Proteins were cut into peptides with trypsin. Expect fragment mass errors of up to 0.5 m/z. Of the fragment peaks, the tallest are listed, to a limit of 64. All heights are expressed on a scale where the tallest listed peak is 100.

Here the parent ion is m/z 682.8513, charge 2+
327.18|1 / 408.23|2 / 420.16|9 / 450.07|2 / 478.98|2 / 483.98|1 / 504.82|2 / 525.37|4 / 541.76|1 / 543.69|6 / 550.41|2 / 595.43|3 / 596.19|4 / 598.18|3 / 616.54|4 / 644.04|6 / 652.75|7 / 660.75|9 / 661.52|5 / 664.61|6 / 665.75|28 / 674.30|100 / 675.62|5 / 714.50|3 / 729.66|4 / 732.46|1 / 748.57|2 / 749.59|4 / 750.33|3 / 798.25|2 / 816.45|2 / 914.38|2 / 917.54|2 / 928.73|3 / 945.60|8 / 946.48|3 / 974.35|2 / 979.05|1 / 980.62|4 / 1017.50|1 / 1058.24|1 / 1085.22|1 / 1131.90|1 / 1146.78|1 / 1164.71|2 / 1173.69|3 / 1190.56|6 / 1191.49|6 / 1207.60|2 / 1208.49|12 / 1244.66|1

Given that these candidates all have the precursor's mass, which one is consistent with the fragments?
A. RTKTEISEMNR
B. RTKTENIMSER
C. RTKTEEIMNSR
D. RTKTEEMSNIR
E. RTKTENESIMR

Final answer: A, RTKTEISEMNR. The b and y ion matches total 11 for A, 7 for B, 6 for C, 6 for D and 7 for E.

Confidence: very strong
Peak labels:
420.16 → y3
616.54 → b5
674.30 → prec-H2O++
729.66 → b6
749.59 → y6
917.54 → a8
928.73 → b8-NH3
945.60 → b8
946.48 → b8 isotope
1173.69 → b10-NH3
1208.49 → y10